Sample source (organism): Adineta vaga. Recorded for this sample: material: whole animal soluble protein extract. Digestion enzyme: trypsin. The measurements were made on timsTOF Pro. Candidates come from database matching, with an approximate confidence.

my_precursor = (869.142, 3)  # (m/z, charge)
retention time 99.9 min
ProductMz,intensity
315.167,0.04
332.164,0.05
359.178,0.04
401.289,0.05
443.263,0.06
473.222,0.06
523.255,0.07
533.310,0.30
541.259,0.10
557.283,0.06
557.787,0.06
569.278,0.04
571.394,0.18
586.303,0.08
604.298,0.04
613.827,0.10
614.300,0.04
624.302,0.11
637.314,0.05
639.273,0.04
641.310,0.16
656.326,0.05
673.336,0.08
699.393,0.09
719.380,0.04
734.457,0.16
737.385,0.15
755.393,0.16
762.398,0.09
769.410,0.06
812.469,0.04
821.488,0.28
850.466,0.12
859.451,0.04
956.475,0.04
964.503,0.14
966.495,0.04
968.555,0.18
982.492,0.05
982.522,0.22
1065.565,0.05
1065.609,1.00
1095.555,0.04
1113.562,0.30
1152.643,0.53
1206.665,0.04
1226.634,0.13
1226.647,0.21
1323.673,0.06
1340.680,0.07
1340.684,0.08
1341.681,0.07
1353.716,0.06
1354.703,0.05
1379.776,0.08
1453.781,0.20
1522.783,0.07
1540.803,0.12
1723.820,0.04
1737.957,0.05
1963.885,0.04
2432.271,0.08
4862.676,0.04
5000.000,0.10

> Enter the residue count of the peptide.
Its length is 24 residues.

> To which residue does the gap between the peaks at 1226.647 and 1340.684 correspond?
The two peaks differ by 114.037; this matches asparagine (N), residue mass 114.043.

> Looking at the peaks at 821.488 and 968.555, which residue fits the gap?
Difference 147.067, in line with phenylalanine (F) (residue mass 147.068).

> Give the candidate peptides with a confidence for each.
VGPSEATLLNMLNISPFSYGLIIR [firm, 99%]

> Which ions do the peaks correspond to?
internal NIS = 315.167, internal LNM = 359.178, y3 = 401.289, b6-H2O = 523.255, y9^2 = 533.310, b6 = 541.259, y5 = 571.394, b7-H2O = 624.302, y6 = 734.457, b8-H2O = 737.385, b8 = 755.393, y7 = 821.488, b9-H2O = 850.466, b10-H2O = 964.503, y8 = 968.555, b10 = 982.522, y9 = 1065.609, b11-H2O = 1095.555, b11 = 1113.562, y10 = 1152.643, b12 = 1226.647, b13-NH3 = 1323.673, b13 = 1340.684, b13 iso1 = 1341.681, y12 = 1379.776, b14 = 1453.781, b15-H2O = 1522.783, b15 = 1540.803, y15 = 1737.957, y22-NH3 = 2432.271

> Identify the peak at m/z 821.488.
Identity of m/z 821.488: y7 - the last 7 residues (SYGLIIR), charge 1+.